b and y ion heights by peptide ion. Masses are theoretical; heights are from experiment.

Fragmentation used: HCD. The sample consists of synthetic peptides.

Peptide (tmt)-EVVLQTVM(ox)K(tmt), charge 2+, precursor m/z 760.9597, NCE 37
557.350[999] b3
458.281[929] b2
359.213[849] b1
670.434[619] b4
798.492[470] b5
376.276[440] y1
899.540[290] b6
998.608[160] b7
723.427[140] y4
523.311[120] y2
964.570[90] y6
851.486[70] y5
1063.638[60] y7
1162.707[60] y8
622.380[40] y3
1145.644[40] b8

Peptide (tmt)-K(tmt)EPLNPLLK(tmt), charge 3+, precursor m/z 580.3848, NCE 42
520.829[999] b5 2+
489.360[749] y2
358.739[679] b2 2+
376.276[669] y1
699.497[559] y4
407.265[490] b3 2+
463.807[390] b4 2+
602.444[220] y3
569.355[190] b6 2+
716.471[160] b2
294.218[150] b1 2+
587.428[140] b1
813.523[140] b3
1040.651[100] b5
625.897[80] b7 2+
350.252[60] y4 2+
926.608[60] b4
1023.676[50] y7
682.439[20] b8 2+

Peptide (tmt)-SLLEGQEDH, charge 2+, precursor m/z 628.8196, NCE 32
156.077[999] y1
271.104[440] y2
1101.562[420] b8
672.413[320] b4
543.370[210] b3
986.536[180] b7
857.493[170] b6
430.286[140] b2
400.146[130] y3
585.226[130] y5
729.434[100] b5
317.202[70] b1
714.269[30] y6
827.353[20] y7
940.437[20] y8
528.205[10] y4

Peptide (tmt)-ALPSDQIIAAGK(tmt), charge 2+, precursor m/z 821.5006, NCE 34
414.291[999] b2
301.207[689] b1
1228.710[559] y10
713.403[400] b5
575.371[390] y4
433.297[300] y2
688.456[290] y5
504.334[270] y3
929.598[250] y7
841.462[180] b6
954.546[160] b7
1067.630[120] b8
376.276[110] y1
801.540[110] y6
1138.667[110] b9
1341.794[70] y11
614.859[60] y10 2+
1209.704[60] b10
671.401[50] y11 2+
1131.657[50] y9
598.376[40] b4
1044.625[40] y8
511.344[20] b3
1266.725[10] b11

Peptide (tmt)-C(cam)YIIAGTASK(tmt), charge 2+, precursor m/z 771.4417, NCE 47
390.201[999] b1
553.264[569] b2
666.348[280] b3
376.276[120] y1
463.308[110] y2
779.432[80] b4
692.414[60] y5
763.451[50] y6
534.345[40] y3
635.393[40] y4
850.469[30] b5
907.491[20] b6
876.535[10] y7

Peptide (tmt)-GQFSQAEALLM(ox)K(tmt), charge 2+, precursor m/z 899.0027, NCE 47
415.250[999] b2
287.192[709] b1
376.276[460] y1
562.319[410] b3
777.409[390] b5
977.489[390] b7
649.351[370] b4
848.446[280] b6
1048.526[210] b8
1161.610[60] b9
523.311[10] y2
1274.694[10] b10

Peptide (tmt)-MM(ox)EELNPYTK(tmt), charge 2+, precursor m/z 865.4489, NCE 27
737.440[999] y4
376.276[490] y1
851.482[420] y5
993.458[390] b6
361.211[330] b1
477.323[320] y2
766.331[210] b4
964.567[190] y6
879.415[180] b5
1093.609[100] y7
508.246[90] b2
637.289[90] b3
640.387[70] y3
1222.652[60] y8
1253.574[40] b8
1354.622[40] b9
1369.687[40] y9
1090.511[20] b7

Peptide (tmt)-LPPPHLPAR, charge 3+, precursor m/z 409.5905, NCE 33
343.254[999] b1
343.209[460] y3
456.293[300] y4
440.307[230] b2
593.352[220] y5
175.119[180] y1
690.405[180] y6
386.239[140] b5 2+
394.232[30] y7 2+
442.759[30] y8 2+
345.706[20] y6 2+
537.360[20] b3
787.457[20] y7

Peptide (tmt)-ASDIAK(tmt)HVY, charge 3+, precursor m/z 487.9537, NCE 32
522.826[999] b6 2+
591.356[310] b7 2+
503.266[240] b3
616.350[90] b4
182.081[50] y1
281.150[30] y2
418.208[30] y3
480.297[30] y6 2+
687.387[30] b5
775.466[20] y4